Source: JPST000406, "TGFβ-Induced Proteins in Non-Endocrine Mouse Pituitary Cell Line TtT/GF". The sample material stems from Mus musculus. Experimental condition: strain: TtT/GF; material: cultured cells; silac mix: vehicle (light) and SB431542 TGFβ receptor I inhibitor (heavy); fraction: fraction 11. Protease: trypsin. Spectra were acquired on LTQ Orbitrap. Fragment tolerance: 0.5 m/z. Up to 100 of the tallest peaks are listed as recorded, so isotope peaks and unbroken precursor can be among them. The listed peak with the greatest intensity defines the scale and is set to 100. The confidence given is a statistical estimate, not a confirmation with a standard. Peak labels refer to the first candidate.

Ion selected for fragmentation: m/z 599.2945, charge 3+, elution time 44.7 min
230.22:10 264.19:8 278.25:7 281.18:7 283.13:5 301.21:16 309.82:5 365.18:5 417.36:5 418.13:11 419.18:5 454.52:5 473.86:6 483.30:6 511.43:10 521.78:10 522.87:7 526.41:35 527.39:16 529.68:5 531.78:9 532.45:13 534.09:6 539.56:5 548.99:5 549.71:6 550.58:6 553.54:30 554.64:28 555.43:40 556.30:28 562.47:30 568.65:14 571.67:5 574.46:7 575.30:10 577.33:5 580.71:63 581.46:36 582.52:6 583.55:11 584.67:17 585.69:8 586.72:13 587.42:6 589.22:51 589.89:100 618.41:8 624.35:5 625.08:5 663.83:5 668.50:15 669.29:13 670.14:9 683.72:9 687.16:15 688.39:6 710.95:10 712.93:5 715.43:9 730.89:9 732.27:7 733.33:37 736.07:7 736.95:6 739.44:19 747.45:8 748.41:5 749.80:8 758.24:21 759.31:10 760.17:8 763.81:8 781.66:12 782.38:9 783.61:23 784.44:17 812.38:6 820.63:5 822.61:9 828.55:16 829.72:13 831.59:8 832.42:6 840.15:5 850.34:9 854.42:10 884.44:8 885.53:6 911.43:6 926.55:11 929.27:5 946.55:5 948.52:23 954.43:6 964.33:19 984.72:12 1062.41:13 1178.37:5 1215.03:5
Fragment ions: y2+ (281.18); b2-H2O+ (283.13); b2+ (301.21); y3+ (418.13); b9++ (532.45); y9++ (555.43); b10-H2O++ (580.71); b10++ (589.89); y5+ (618.41); y12++ (683.72); b6+ (687.16); y6+ (733.33); b13++ (758.24); b14++ (822.61); b7+ (850.34); y8+ (946.55); b8+ (964.33); b10+ (1178.37)
Top hit: HYEGLSYNVDSLHQK[Label:13C(6)] (firm, 99%)
Molecular formula: C73[13C]6H116N22O26
Error: -0.9 ppm
Explained intensity: 31%
Bond coverage: 10 of 14
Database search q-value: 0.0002
Taxon: Mus musculus
Order not fixed by the main ion series: H1-Y2, G4-S6, S11-L12